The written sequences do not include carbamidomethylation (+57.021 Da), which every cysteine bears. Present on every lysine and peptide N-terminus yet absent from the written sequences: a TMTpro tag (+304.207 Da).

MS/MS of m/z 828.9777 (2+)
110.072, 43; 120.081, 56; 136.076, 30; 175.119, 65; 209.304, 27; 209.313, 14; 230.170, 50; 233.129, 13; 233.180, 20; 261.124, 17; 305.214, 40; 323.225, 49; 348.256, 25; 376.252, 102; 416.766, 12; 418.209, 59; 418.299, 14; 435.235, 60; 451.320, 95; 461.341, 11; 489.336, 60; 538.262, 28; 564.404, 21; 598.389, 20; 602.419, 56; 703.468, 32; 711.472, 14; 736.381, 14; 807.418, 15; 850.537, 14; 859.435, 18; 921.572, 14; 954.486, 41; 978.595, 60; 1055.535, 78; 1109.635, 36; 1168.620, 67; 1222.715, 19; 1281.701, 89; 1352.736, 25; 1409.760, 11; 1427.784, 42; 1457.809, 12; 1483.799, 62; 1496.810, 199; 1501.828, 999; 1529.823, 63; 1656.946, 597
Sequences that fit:
* ALITFAGMIPYR, 99%
Modifications: only the fixed ones | Formula: C72[13C]7H126N16[15N]2O18S | Calculated monoisotopic mass: 1655.9394 Da | Intensity explained: 47% | Cleavages seen: 10 of 11 | Source protein: Nuclear pore complex protein Nup93 (NUP93, A0A9F2WBL9) | Residues: 791-802 | Organism: Python bivittatus | Observed mass: 1655.941 Da
Fragment assignments:
- immonium F, 120.081
- immonium Y, 136.076
- y1+, 175.119
- intact tag, 305.214
- a1+, 348.256
- b1+, 376.252
- y3-NH3+, 418.209
- y3+, 435.235
- a2+, 461.341
- b2+, 489.336
- b3+, 602.419
- b4+, 703.468
- y6+, 736.381
- y7+, 807.418
- b5+, 850.537
- b6+, 921.572
- y8+, 954.486
- b7+, 978.595
- y9+, 1055.535
- b8+, 1109.635
- y10+, 1168.620
- b9+, 1222.715
- y11+, 1281.701
- precursor+, 1656.946

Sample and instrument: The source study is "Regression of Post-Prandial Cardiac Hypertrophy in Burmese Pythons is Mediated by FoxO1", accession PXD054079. In terms of species, the sample is from Python bivittatus. Peptides were produced with trypsin as the protease. The peptides were measured on Q Exactive HF-X. Peaks come from MaxQuant's processed lists, in which most multiply charged fragments are given as 1+.